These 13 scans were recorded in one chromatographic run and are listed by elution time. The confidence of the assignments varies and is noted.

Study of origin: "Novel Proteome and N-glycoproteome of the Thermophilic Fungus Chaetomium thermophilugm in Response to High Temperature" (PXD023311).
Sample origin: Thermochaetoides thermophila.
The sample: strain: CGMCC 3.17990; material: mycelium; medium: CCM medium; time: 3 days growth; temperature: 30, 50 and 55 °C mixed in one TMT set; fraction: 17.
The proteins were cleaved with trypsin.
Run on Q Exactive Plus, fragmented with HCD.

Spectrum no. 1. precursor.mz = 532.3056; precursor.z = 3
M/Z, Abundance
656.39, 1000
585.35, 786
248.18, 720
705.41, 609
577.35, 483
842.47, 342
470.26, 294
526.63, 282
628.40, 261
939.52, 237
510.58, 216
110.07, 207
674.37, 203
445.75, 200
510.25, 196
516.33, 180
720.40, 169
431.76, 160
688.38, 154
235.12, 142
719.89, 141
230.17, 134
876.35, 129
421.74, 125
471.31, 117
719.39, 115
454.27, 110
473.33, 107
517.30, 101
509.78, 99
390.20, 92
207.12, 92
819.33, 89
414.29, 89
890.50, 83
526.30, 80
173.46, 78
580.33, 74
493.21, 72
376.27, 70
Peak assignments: -
Hits: not identified
Observed mass: 1593.895 Da

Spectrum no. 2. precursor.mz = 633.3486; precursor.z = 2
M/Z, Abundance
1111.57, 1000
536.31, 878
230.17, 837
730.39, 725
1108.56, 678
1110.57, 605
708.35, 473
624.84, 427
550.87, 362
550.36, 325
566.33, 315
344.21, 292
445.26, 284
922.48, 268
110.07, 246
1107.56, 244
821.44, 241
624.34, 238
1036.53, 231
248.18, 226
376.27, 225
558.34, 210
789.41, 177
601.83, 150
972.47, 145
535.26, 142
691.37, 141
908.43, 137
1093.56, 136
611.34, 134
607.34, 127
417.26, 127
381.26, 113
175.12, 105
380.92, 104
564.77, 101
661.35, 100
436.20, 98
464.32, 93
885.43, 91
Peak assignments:
y1 +K[+229.1629]	376.27
y2 +C[+57.0215]	536.31
y4 +GD	708.35
y5 +L	821.44
y6 +T	922.48
b1 +[+229.1629]-N	344.21
b2 +T	445.26
b3 +L	558.34
b5 +GD	730.39
a2	417.26
prec-H2O^2	624.34
prec-NH3^2	624.84
intact tag	230.17
Hits: {"[+229.1629]-NTLGDC[+57.0215]K[+229.1629]": 0.95}
Calculated mass: 1264.6851 Da; Mass error: -1.9 ppm; Matched intensity: 45%; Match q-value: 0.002; Observed mass: 1264.683 Da

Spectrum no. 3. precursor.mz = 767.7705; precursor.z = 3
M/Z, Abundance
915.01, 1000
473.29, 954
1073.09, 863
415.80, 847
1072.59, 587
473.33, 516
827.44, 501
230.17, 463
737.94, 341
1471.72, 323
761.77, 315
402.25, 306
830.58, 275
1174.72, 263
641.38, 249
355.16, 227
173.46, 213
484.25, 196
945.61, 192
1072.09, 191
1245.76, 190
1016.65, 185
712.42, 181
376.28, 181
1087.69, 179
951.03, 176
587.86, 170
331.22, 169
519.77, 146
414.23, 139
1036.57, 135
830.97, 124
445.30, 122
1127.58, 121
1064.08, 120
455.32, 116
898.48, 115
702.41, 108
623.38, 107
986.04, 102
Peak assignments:
y1 +K[+229.1629]	376.28
y2 +P	473.33
y3 +K[+229.1629]	830.58
y3^2	415.80
y4 +D	945.61
y5 +A	1016.65
y6 +A	1087.69
y7 +S	1174.72
y7^2	587.86
y8 +A	1245.76
y8^2	623.38
y10^2 +SA	702.41
y11^2 +A	737.94
y13^2 +AN[+0.9840]	830.97
y17^2	986.04
b1 +[+229.1629]-T	331.22
b2 +A	402.25
b3 +A	473.29
b5 +PA	641.38
b6 +A	712.42
b7 +N[+0.9840]	827.44
b8 +A	898.48
b11 +SAA	1127.58
b15	1471.72
y2-H2O	455.32
a3	445.30
prec-H2O^3	761.77
int(PAAN[+0.9840])	355.16
intact tag	230.17
Hits: {"[+229.1629]-TAAPAAN[+0.9840]ASAASAADK[+229.1629]PK[+229.1629]": 0.99}
Calculated mass: 2300.2945 Da; Mass error: -2.1 ppm; Matched intensity: 68%; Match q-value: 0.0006; Observed mass: 2300.290 Da

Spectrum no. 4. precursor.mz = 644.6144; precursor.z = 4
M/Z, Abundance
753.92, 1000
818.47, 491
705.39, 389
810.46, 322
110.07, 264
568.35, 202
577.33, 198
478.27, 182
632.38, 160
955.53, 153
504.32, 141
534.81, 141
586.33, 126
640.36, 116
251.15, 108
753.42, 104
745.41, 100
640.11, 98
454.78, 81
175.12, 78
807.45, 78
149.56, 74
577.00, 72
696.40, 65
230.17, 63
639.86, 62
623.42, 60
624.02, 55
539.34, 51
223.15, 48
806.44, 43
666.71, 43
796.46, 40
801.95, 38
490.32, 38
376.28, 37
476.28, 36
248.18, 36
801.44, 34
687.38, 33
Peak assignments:
y1 +R	175.12
y4 +TTV	476.28
y5 +T	577.33
y6 +Q	705.39
y7 +L	818.47
y8 +H	955.53
y8^2	478.27
y9^2 +L	534.81
b4^2	454.78
b5^2 +V	504.32
b6^2 +Q	568.35
b7^2 +Q	632.38
b8^2 +Q	696.40
b9^2 +D	753.92
b10^2 +L	810.46
b11^3 +H	586.33
b12^3 +L	624.02
b13^3 +Q	666.71
y6-H2O	687.38
y7-NH3	801.44
b9-NH3^2	745.41
b10-NH3^2	801.95
prec-H2O^4	639.86
prec-NH3^4	640.11
int(LH-CO)	223.15
int(LH)	251.15
immonium H	110.07
intact tag	230.17
prec-NH3^4 13C	640.36
Hits: {"[+229.1629]-K[+229.1629]TGYVQQQDLHLQTTTVR isolated at M+1": 0.99}
Calculated mass: 2573.4331 Da; Matched intensity: 88%; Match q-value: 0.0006; Observed mass: 2574.428 Da (M+1 peak)

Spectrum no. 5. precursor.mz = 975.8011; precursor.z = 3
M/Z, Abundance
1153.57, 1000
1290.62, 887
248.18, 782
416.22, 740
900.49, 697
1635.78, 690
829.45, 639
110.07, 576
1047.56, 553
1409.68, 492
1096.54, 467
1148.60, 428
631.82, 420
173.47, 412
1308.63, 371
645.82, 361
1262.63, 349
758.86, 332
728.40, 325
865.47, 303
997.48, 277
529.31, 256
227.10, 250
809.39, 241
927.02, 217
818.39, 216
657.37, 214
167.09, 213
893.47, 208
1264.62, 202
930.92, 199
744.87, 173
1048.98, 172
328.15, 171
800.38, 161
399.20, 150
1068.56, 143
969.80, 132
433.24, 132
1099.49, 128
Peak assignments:
y4	416.22
y5 +L	529.31
y6 +Q	657.37
y7 +A	728.40
y8 +T	829.45
y9 +A	900.49
y10 +F	1047.56
y11 +T	1148.60
y12 +C[+57.0215]	1308.63
y13 +T	1409.68
y15 +PE	1635.78
y15^2	818.39
b8	997.48
b9 +V	1096.54
b10 +G	1153.57
b11 +H	1290.62
b11^2	645.82
b13^2 +PE	758.86
b14^2 +T	809.39
b18^2	1048.98
b19^2 +T	1099.49
y4-NH3	399.20
b14-H2O^2	800.38
b16-H2O^2	930.92
a9	1068.56
a11	1262.63
prec-H2O^3	969.80
int(PE)	227.10
int(PET)	328.15
immonium H	110.07
Hits: {"[+229.1629]-Q[-17.0265]ASQPESGVGHPETC[+57.0215]TFATAQLPSGR": 0.35, "[+229.1629]-QASQ[-17.0265]PESGVGHPETC[+57.0215]TFATAQLPSGR": 0.35}
The site of the modification is ambiguous.
Observed mass: 2924.381 Da

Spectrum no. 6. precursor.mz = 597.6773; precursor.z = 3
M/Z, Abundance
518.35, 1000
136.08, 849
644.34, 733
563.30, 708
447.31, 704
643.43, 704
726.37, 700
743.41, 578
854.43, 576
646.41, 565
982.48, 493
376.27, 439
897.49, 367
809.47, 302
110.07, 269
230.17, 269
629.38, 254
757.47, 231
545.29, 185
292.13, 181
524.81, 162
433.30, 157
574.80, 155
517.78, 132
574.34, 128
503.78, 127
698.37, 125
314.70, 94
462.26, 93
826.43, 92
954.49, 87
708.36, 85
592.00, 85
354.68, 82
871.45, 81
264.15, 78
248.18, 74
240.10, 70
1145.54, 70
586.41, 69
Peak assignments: -
Hits: none found
Observed mass: 1790.010 Da

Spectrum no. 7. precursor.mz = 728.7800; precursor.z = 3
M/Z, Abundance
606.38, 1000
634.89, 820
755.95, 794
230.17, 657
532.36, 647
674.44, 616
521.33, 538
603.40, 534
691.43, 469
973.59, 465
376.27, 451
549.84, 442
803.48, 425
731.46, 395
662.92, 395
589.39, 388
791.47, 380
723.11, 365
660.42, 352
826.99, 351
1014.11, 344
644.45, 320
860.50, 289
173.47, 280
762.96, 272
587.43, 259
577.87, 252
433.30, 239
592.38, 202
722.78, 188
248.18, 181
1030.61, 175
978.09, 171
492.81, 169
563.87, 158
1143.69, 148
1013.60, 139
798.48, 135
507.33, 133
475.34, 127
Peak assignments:
y1 +K[+229.1629]	376.27
y2 +V	475.34
y3 +G	532.36
y4 +A	603.40
y5 +A	674.44
y6 +E[+57.0215]	860.50
y7 +L	973.59
y8 +G	1030.61
y9 +L	1143.69
b1 +[+229.1629]-K[+229.1629]	587.43
b5^2	492.81
b6^2 +G	521.33
b7^2 +L	577.87
b8^2 +G	606.38
b9^2 +L	662.92
b10^2 +E[+57.0215]	755.95
b11^2 +A	791.47
b12^2 +A	826.99
prec-H2O^3	722.78
intact tag	230.17
prec-H2O^3 13C	723.11
Hits: {"[+229.1629]-K[+229.1629]PATQGLGLE[+57.0215]AAGVK[+229.1629]": 0.45}
Observed mass: 2183.318 Da

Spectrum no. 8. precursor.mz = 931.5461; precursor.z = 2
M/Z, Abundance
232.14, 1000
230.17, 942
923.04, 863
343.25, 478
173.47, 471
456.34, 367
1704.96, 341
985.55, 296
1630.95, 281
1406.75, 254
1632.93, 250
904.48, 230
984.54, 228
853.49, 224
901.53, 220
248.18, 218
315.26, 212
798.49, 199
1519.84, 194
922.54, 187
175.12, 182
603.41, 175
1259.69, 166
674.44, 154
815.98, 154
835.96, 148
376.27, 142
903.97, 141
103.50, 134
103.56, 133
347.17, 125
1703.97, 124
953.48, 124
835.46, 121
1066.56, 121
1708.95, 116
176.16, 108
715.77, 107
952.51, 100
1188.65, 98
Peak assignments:
y1 +R	175.12
y2 +G	232.14
y3 +D	347.17
y8	1188.65
y9 +A	1259.69
y10 +F	1406.75
y11 +I	1519.84
b1 +[+229.1629]-L	343.25
b2 +I	456.34
b3 +F	603.41
b4 +A	674.44
b10	1630.95
b10^2	815.98
a1	315.26
prec-H2O^2	922.54
prec-NH3^2	923.04
intact tag	230.17
Hits: {"[+229.1629]-LIFAGK[+229.1629]QLE[+57.0215]DGR": 0.70}
Observed mass: 1861.078 Da

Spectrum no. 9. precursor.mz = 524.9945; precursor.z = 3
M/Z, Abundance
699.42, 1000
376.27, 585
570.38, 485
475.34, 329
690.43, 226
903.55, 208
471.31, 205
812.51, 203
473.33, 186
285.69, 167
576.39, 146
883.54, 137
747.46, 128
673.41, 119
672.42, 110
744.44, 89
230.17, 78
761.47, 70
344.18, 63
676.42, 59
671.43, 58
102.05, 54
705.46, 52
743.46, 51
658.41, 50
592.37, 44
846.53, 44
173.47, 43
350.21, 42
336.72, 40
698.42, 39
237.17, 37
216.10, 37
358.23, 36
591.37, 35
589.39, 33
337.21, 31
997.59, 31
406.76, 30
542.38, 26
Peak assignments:
y1 +K[+229.1629]	376.27
y2 +V	475.34
y3 +T	576.39
y4 +N	690.43
y5 +A	761.47
b2 +[+229.1629]-GA	358.23
b3 +L	471.31
b4 +V	570.38
b5 +E	699.42
b6 +L	812.51
b7 +A	883.54
b8 +N	997.59
y4-H2O	672.42
y4-NH3	673.41
y4-H2O^2	336.72
y4-NH3^2	337.21
y5-H2O	743.46
y5-NH3	744.44
a4	542.38
a5	671.43
int(NT)	216.10
immonium E	102.05
intact tag	230.17
Hits: {"[+229.1629]-GALVELANTVK[+229.1629]": 0.99}
Calculated mass: 1571.9652 Da; Mass error: -2.3 ppm; Matched intensity: 77%; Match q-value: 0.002; Observed mass: 1571.962 Da

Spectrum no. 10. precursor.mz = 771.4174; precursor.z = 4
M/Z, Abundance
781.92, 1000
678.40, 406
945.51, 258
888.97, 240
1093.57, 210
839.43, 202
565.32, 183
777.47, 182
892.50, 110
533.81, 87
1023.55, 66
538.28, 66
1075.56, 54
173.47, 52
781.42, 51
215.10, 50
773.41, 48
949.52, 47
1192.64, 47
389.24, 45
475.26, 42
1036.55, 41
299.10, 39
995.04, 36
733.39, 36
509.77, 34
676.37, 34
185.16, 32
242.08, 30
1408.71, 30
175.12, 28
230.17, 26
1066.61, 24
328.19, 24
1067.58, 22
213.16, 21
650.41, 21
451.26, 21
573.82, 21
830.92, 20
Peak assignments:
y1 +R	175.12
y3 +LY	451.26
y6 +K[+229.1629]EE	1066.61
y6^2	533.81
y9^2 +GID	676.37
y10^2 +N	733.39
y11^2 +P	781.92
y12^2 +D	839.43
y13^2 +V	888.97
y14^2 +L	945.51
y15^2 +V	995.04
y16^2 +G	1023.55
b3 +[+229.1629]-YTA	565.32
b4 +I	678.40
b5 +V	777.47
b6 +D	892.50
b7 +G	949.52
b8 +S	1036.55
b9 +G	1093.57
b10 +V	1192.64
y11-NH3^2	773.41
y12-NH3^2	830.92
b9-H2O	1075.56
a4	650.41
int(IV-CO)	185.16
int(IV)	213.16
int(VD)	215.10
int(IVD)	328.19
intact tag	230.17
Hits: {"[+229.1629]-YTAIVDGSGVLVDPNGIDK[+229.1629]EELYR isolated at M+1": 0.99}
Calculated mass: 3080.6436 Da; Matched intensity: 89%; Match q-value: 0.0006; Observed mass: 3081.640 Da (M+1 peak)

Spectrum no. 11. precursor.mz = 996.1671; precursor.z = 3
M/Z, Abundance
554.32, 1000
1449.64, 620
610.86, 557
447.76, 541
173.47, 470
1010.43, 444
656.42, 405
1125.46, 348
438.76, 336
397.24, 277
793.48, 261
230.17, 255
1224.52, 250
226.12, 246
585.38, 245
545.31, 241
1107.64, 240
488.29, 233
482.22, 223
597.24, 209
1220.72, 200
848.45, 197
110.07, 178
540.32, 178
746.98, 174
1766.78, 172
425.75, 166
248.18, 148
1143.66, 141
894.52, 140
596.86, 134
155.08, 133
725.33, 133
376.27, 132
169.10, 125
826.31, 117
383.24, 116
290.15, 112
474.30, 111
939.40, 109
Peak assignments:
y3 +FC[+57.0215]R	482.22
y4 +D	597.24
y6 +ND	826.31
y7 +L	939.40
y8 +A	1010.43
y9 +N[+0.9840]	1125.46
y10 +V	1224.52
y12 +PQ	1449.64
y12^2	725.33
y15 +PGY	1766.78
b3 +[+229.1629]-LIE	585.38
b4 +A	656.42
b5 +H	793.48
b5^2	397.24
b6 +T	894.52
b6^2	447.76
b8 +VN	1107.64
b8^2	554.32
b9 +L	1220.72
b9^2	610.86
b6-H2O^2	438.76
b7-H2O^2	488.29
b8-H2O^2	545.31
int(PG)	155.08
int(PQ)	226.12
immonium H	110.07
intact tag	230.17
Hits: {"[+229.1629]-LIEAHTVNLPGYPQVN[+0.9840]ALNDDFC[+57.0215]R": 0.99}
Calculated mass: 2985.4857 Da; Mass error: -2.1 ppm; Matched intensity: 79%; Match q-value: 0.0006; Observed mass: 2985.479 Da

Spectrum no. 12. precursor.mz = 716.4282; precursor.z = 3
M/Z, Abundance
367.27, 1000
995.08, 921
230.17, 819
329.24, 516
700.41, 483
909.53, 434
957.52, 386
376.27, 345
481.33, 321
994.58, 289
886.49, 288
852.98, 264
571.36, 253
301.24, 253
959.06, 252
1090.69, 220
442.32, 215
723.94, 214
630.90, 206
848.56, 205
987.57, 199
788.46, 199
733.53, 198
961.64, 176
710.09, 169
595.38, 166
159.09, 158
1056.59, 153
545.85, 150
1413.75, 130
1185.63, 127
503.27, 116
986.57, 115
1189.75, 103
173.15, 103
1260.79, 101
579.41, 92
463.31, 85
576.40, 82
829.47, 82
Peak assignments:
y1 +K[+229.1629]	376.27
y2 +K[+229.1629]	733.53
y2^2	367.27
y3 +D	848.56
y4 +I	961.64
y4^2	481.33
y5 +E	1090.69
y5^2	545.85
y6 +V	1189.75
y6^2	595.38
y7 +A	1260.79
y7^2	630.90
y8^2 +W	723.94
y9^2 +E	788.46
y10^2 +E	852.98
y11^2 +I	909.53
b1 +[+229.1629]-V	329.24
b2 +I	442.32
b3 +E	571.36
b4 +E	700.41
b5 +W	886.49
b6 +A	957.52
b7 +V	1056.59
b8 +E	1185.63
b10 +ID	1413.75
a1	301.24
prec-H2O^3	710.09
immonium W	159.09
intact tag	230.17
Hits: {"[+229.1629]-VIEEWAVEIDK[+229.1629]K[+229.1629] isolated at M+1": 0.99}
Calculated mass: 2145.2654 Da; Matched intensity: 78%; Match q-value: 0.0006; Observed mass: 2146.263 Da (M+1 peak)

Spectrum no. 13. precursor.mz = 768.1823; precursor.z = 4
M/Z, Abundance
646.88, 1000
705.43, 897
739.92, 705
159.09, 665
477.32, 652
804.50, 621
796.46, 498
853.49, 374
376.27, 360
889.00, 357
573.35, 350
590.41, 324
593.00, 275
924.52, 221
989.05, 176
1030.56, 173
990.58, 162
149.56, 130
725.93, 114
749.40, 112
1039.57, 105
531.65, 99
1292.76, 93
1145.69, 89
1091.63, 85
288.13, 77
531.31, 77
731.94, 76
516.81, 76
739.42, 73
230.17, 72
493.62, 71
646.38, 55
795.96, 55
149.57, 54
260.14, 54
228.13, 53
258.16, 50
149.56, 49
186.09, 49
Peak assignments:
y1 +K[+229.1629]	376.27
y2 +T	477.32
y3 +I	590.41
y4 +D	705.43
y5 +V	804.50
y6 +W	990.58
y7 +T	1091.63
b6^2	516.81
b7 +I	1145.69
b7^2	573.35
b8 +F	1292.76
b8^2	646.88
b9^2 +W	739.92
b10^2 +L	796.46
b11^2 +N	853.49
b12^2 +A	889.00
b13^2 +A	924.52
b14^2 +E	989.05
b15^2 +T	1039.57
b15-H2O^2	1030.56
int(NA)	186.09
int(LN)	228.13
int(TW-CO)	260.14
int(TW)	288.13
immonium W	159.09
intact tag	230.17
Hits: {"[+229.1629]-K[+229.1629]DSSVGIFWLNAAETWVDITK[+229.1629] isolated at M+2": 0.99}
Calculated mass: 3066.6999 Da; Matched intensity: 87%; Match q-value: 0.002; Observed mass: 3068.700 Da (M+2 peak)